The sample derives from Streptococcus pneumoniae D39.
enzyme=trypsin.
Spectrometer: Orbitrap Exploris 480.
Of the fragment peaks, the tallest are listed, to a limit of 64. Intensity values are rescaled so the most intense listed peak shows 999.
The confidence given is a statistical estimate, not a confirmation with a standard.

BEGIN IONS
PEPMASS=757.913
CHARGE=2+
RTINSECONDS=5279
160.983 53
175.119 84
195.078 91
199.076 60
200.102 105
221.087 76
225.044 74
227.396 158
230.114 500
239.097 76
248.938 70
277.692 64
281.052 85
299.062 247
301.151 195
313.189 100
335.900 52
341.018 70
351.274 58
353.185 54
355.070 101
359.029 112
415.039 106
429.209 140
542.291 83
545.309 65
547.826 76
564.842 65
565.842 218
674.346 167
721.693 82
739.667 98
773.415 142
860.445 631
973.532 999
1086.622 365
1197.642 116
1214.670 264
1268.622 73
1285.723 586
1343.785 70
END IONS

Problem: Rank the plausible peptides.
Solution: TQAQILSVEIQER
Probability: 0.99

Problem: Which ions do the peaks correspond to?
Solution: 175.119 -> y1, 200.102 -> internal QA, 230.114 -> b2, 301.151 -> b3, 313.189 -> internal AQI, 429.209 -> b4, 542.291 -> b5, 545.309 -> y4, 674.346 -> y5, 773.415 -> y6, 860.445 -> y7, 973.532 -> y8, 1086.622 -> y9, 1197.642 -> y10-17, 1214.670 -> y10, 1285.723 -> y11

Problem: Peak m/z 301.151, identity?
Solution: m/z 301.151 is assigned as b3, that is, the first 3 residues (TQA), charge 1+.

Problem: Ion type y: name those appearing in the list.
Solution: y1, y4, y5, y6, y7, y8, y9, y10 and y11.

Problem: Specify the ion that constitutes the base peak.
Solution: Ion: y8. m/z: 973.532. Corresponds to the last 8 residues (LSVEIQER), charge 1+.

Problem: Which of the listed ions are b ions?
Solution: b2, b3, b4 and b5.